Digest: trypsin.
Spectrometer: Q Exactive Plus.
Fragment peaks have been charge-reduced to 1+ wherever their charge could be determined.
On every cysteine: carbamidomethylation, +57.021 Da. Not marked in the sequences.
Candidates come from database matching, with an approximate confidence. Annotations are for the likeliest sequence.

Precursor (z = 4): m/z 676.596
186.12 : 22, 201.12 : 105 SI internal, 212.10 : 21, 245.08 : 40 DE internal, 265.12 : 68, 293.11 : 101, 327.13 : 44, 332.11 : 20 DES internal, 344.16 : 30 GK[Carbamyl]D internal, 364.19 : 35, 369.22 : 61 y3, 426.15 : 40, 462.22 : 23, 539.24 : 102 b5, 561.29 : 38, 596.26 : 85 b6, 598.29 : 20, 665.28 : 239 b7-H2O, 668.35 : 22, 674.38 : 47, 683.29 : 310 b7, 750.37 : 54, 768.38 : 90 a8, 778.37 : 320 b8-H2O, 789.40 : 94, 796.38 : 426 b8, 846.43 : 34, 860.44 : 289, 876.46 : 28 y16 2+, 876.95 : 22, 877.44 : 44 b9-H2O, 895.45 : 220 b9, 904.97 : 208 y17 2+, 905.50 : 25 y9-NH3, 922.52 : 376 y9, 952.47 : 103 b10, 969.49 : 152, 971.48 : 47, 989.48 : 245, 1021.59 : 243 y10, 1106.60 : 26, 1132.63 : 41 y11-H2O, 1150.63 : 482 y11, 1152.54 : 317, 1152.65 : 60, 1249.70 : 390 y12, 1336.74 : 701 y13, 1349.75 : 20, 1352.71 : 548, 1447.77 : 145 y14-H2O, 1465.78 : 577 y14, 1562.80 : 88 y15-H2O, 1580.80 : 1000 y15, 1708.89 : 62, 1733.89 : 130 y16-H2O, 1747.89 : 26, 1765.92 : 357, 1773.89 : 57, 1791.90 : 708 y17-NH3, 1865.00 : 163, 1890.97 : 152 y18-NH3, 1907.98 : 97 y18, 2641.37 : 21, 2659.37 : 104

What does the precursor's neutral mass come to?
Multiplying (m/z − 1.00728) by 4 gives a neutral mass of 2702.355 Da.

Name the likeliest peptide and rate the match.
HGCALGSIVGK[Carbamyl]DESVEVPSVGGRPPR 90%

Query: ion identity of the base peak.
m/z 1580.80: y15, the last 15 residues (DESVEVPSVGGRPPR), charge 1+.